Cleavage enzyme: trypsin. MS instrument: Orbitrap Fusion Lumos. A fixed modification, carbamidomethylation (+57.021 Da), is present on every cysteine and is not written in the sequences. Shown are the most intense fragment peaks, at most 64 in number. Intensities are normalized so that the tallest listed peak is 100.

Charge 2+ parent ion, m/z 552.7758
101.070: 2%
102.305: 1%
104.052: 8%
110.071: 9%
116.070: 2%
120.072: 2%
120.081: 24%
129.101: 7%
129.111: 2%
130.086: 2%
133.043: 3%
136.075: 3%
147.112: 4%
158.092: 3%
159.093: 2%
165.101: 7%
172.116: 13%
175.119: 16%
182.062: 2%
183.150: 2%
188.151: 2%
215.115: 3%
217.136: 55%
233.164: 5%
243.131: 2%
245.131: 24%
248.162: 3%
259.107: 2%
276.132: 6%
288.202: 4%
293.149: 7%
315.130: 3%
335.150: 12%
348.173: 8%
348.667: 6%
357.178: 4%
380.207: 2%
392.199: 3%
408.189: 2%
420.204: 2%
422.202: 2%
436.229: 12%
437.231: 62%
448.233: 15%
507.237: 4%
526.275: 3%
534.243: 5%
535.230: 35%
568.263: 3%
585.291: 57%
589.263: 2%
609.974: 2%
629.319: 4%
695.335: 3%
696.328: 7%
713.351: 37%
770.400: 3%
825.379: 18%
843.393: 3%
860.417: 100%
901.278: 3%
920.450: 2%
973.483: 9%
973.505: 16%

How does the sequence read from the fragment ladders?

The precursor m/z of 552.7758 at charge 2+ translates to a neutral mass of 1103.537 Da.

y series (read from the C-terminus; start 19.018, water plus a proton):
y1 175.119: +156.101 = R
y2 335.150: +160.031 = C(+57.02)
y3 448.233: +113.083 = L/I
y4 585.291: +137.058 = H
y5 713.351: +128.060 = Q
y6 860.417: +147.066 = F
y7 973.505: +113.088 = L/I
How far from the last y ion to MH+? 131.04 = M

The b ions, taken from the N-terminus, build up from a proton (1.007):
b2 245.131: +244.124 = a gap that could be F + P, or L/I + M
b3 392.199: +147.068 = F
b ion 770.400: +378.201 = residues left unassigned
From the last b ion to the whole peptide (MH+, less water): 316.13 = a gap that could be C(+57.02) + R

The peptide that matches is MLFQHLCR, with a calculated mass of 1103.537 Da. The ladders do not distinguish L from I.

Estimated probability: 0.99
Interpreted peaks: 101.070 [immonium Q], 104.052 [immonium M], 110.071 [immonium H], 120.081 [immonium F], 133.043 [immonium C(cam)], 158.092 [y_1-NH3+], 175.119 [y_1+], 217.136 [a_2+], 245.131 [b_2+], 276.132 [internal FQ], 293.149 [y_4++], 335.150 [y_2+], 348.667 [y_5-NH3++], 357.178 [y_5++], 392.199 [b_3+], 422.202 [y_6-NH3++], 448.233 [y_3+], 526.275 [internal LFQH], 568.263 [y_4-NH3+], 585.291 [y_4+], 696.328 [y_5-NH3+], 713.351 [y_5+], 770.400 [b_6+], 843.393 [y_6-NH3+], 860.417 [y_6+], 973.505 [y_7+]